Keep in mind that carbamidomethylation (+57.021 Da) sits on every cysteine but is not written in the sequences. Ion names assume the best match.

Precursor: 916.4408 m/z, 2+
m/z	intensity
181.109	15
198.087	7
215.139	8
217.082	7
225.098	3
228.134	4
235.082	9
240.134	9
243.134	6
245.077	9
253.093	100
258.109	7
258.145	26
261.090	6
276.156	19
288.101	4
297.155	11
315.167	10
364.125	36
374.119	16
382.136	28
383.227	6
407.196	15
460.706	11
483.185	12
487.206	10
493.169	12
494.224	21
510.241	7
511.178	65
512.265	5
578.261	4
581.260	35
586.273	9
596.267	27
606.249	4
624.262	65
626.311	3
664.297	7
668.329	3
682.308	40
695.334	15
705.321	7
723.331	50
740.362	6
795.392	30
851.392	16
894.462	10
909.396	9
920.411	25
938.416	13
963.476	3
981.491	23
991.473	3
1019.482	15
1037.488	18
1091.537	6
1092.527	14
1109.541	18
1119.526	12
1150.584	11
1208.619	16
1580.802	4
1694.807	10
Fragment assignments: 276.156: y2, 407.196: y3, 494.224: y4, 581.260: y5, 682.308: y6, 795.392: y7, 894.462: y8, 981.491: y9, 1109.541: y10, 1208.619: y11, 1694.807: y15, 253.093: b2, 382.136: b3, 511.178: b4, 624.262: b5, 723.331: b6, 851.392: b7, 938.416: b8, 1037.488: b9, 626.311: b11(2+), 258.145: y2-18, 664.297: y6-18, 963.476: y9-18, 1091.537: y10-18, 1092.527: y10-17, 235.082: b2-18, 364.125: b3-18, 493.169: b4-18, 606.249: b5-18, 705.321: b6-18, 920.411: b8-18, 460.706: b8-18(2+), 1019.482: b9-18, 510.241: b9-18(2+), 225.098: a2, 483.185: a4, 596.267: a5, 695.334: a6, 215.139: int(LT), 217.082: int(DE-28), 228.134: int(VQ), 243.134: int(EL), 245.077: int(DE), 261.090: int(ME), 297.155: int(VQS-18), 315.167: int(VQS), 374.119: int(DEE), 487.206: int(DEEL)
Match: HDEELVQSVLTSSMEK
Est. probability: 99%
PTMs: none
Formula: C76H126N20O30S
Precursor mass error: +0.1 ppm
Intensity explained: 89%
Bond coverage: 14 of 15
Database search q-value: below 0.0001
Protein: CCR4-NOT transcription complex subunit 10 (LMXM_36_6100, E9AU45)
Protein positions: 150-165
Measured neutral mass: 1830.867 Da

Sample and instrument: This one is from Leishmania mexicana MHOM/GT/2001/U1103. Recorded for this sample: strain: MHOM/GT/2001/U1103 Cas9 T7; material: flagellar skeletons (axonemes) of promastigotes; genotype: parental (Cas9 T7); extract: detergent- and salt-insoluble flagellar skeleton fraction. Digest: trypsin. Instrument: Q Exactive; fragmentation: HCD.